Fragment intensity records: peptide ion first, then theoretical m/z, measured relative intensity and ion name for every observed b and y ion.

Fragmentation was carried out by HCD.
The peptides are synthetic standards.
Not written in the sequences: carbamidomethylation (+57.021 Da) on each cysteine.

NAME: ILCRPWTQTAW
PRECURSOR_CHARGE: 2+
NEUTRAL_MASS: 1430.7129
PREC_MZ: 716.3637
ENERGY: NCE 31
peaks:
[205.10] 100 y(1)
[227.18] 25 b(2)
[276.13] 45 y(2)
[377.18] 7 y(3)
[387.21] 5 b(3)
[464.25] 6 b(7)^2
[505.24] 4 y(4)
[528.28] 17 b(8)^2
[543.31] 33 b(4)
[578.80] 21 b(9)^2
[614.32] 8 b(10)^2
[826.44] 32 b(6)
[889.42] 2 y(7)
[927.49] 36 b(7)
[1045.52] 11 y(8)
[1055.55] 46 b(8)
[1156.59] 37 b(9)
[1205.55] 39 y(9)
[1227.63] 72 b(10)
[1318.64] 4 y(10)

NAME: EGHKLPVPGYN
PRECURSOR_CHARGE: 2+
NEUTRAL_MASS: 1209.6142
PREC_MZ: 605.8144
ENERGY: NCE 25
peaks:
[133.06] 9 y(1)
[187.07] 1 b(2)
[296.12] 9 y(2)
[324.13] 6 b(3)
[353.15] 2 y(3)
[381.22] 1 b(7)^2
[429.75] 4 b(8)^2
[450.20] 100 y(4)
[452.23] 7 b(4)
[458.26] 3 b(9)^2
[512.78] 13 y(9)^2
[539.79] 33 b(10)^2
[541.29] 3 y(10)^2
[549.27] 1 y(5)
[565.31] 14 b(5)
[646.32] 6 y(6)
[662.36] 1 b(6)
[759.40] 3 y(7)
[761.43] 57 b(7)
[858.48] 1 b(8)
[887.50] 5 y(8)
[915.50] 4 b(9)
[1024.56] 1 y(9)
[1078.57] 5 b(10)

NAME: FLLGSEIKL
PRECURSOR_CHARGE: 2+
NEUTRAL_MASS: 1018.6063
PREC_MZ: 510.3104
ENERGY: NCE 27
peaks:
[132.10] 2 y(1)
[260.20] 15 y(2)
[261.16] 58 b(2)
[295.18] 1 y(5)^2
[373.28] 6 y(3)
[374.24] 4 b(3)
[380.23] 5 y(7)^2
[431.27] 1 b(4)
[436.78] 1 y(8)^2
[444.76] 1 b(8)^2
[502.32] 1 y(4)
[518.30] 1 b(5)
[589.36] 6 y(5)
[646.38] 43 y(6)
[759.46] 100 y(7)
[872.55] 10 y(8)
[888.52] 1 b(8)

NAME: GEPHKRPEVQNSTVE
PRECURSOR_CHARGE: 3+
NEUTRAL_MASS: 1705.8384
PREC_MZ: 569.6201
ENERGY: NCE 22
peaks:
[148.06] 59 y(1)
[187.07] 1 b(2)
[247.13] 21 y(2)
[348.18] 1 y(3)
[421.18] 1 b(4)
[435.21] 1 y(4)
[466.24] 1 b(8)^2
[515.78] 1 b(9)^2
[549.28] 1 b(5)
[579.80] 2 b(10)^2
[636.83] 4 b(11)^2
[643.84] 1 y(11)^2
[680.34] 7 b(12)^2
[705.38] 1 b(6)
[730.87] 65 b(13)^2
[760.89] 1 y(13)^2
[780.40] 100 b(14)^2

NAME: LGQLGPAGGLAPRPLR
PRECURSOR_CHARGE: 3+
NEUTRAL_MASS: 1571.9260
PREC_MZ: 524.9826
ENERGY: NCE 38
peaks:
[171.11] 19 b(2)
[175.12] 50 y(1)
[288.20] 6 y(2)
[299.17] 33 b(3)
[385.26] 7 y(3)
[440.28] 4 y(8)^2
[468.79] 18 y(9)^2
[469.28] 9 b(5)
[504.31] 12 y(10)^2
[552.84] 55 y(11)^2
[581.35] 100 y(12)^2
[637.89] 45 y(13)^2
[730.43] 13 y(15)^2

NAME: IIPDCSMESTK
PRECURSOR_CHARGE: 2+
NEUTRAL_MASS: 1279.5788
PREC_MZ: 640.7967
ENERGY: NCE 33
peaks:
[147.11] 6 y(1)
[227.18] 10 b(2)
[248.16] 3 y(2)
[335.19] 8 y(3)
[421.67] 1 y(7)^2
[464.24] 5 y(4)
[527.71] 100 y(9)^2
[584.25] 2 y(10)^2
[595.28] 4 y(5)
[682.31] 9 y(6)
[842.34] 20 y(7)
[957.37] 24 y(8)
[1054.42] 56 y(9)
[1167.50] 1 y(10)

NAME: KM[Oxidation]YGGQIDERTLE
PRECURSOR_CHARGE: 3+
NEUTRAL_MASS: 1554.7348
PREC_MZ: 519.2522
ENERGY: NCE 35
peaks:
[148.06] 36 y(1)
[248.61] 2 b(4)^2
[261.14] 3 y(2)
[276.14] 7 b(2)
[341.15] 3 b(6)^2
[362.19] 1 y(3)
[438.23] 1 y(7)^2
[439.20] 5 b(3)
[496.22] 6 b(4)
[518.29] 13 y(4)
[553.24] 21 b(5)
[597.78] 4 b(10)^2
[647.34] 53 y(5)
[681.30] 45 b(6)
[704.85] 2 b(12)^2
[762.36] 100 y(6)
[794.39] 2 b(7)
[875.45] 19 y(7)
[909.41] 2 b(8)

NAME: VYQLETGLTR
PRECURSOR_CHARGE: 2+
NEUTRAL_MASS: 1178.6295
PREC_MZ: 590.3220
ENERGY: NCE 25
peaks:
[175.12] 4 y(1)
[263.14] 43 b(2)
[276.17] 13 y(2)
[338.68] 1 y(6)^2
[389.25] 4 y(3)
[391.20] 59 b(3)
[395.23] 1 y(7)^2
[446.27] 27 y(4)
[459.26] 38 y(8)^2
[504.28] 12 b(4)
[540.79] 27 y(9)^2
[547.32] 48 y(5)
[633.32] 8 b(5)
[676.36] 70 y(6)
[734.37] 3 b(6)
[789.45] 100 y(7)
[791.39] 1 b(7)
[904.48] 1 b(8)
[917.51] 67 y(8)
[1005.53] 1 b(9)
[1080.57] 6 y(9)

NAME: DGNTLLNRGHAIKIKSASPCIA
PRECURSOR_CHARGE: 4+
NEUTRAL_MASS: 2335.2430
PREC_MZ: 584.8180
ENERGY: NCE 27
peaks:
[173.06] 2 b(2)
[203.14] 11 y(2)
[287.10] 2 b(3)
[363.17] 1 y(3)
[388.15] 2 b(4)
[460.22] 1 y(4)
[539.77] 4 b(10)^2
[575.29] 4 b(11)^2
[626.35] 12 b(18)^3
[631.83] 2 b(12)^2
[658.70] 10 b(19)^3
[698.39] 1 y(13)^2
[712.04] 100 b(20)^3
[741.08] 2 y(21)^3
[749.74] 12 b(21)^3
[752.42] 1 b(14)^2
[939.02] 3 b(18)^2

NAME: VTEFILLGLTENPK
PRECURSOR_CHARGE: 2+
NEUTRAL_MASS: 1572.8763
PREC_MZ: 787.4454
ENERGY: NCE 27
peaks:
[147.11] 7 y(1)
[201.12] 14 b(2)
[244.17] 15 y(2)
[330.17] 12 b(3)
[358.21] 11 y(3)
[477.23] 26 b(4)
[588.30] 18 y(5)
[590.32] 17 b(5)
[701.38] 15 y(6)
[703.40] 15 b(6)
[758.40] 100 y(7)
[871.49] 53 y(8)
[984.57] 68 y(9)
[1097.66] 19 y(10)
[1244.72] 12 y(11)

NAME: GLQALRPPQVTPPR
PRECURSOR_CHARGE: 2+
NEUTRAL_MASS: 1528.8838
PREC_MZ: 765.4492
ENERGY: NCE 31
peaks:
[171.11] 9 b(2)
[175.12] 47 y(1)
[299.17] 46 b(3)
[369.22] 31 y(3)
[370.21] 19 b(4)
[446.26] 12 y(8)^2
[483.29] 9 b(5)
[569.34] 6 y(5)
[581.34] 8 b(11)^2
[616.37] 9 y(11)^2
[639.39] 54 b(6)
[891.50] 100 y(8)
[1060.63] 9 b(10)
[1161.67] 55 b(11)

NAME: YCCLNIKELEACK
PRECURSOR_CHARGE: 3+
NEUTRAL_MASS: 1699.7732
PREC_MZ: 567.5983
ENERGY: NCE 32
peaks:
[147.11] 17 y(1)
[307.14] 23 y(2)
[324.10] 22 b(2)
[378.18] 23 y(3)
[439.23] 10 y(7)^2
[484.13] 7 b(3)
[495.77] 5 y(8)^2
[507.22] 15 y(4)
[541.24] 2 b(8)^2
[552.79] 13 y(9)^2
[597.22] 3 b(4)
[609.33] 19 y(10)^2
[620.31] 18 y(5)
[689.35] 100 y(11)^2
[711.26] 4 b(5)
[749.35] 34 y(6)
[769.36] 92 y(12)^2
[824.34] 6 b(6)
[877.44] 28 y(7)
[990.53] 9 y(8)
[1104.57] 14 y(9)
[1217.66] 5 y(10)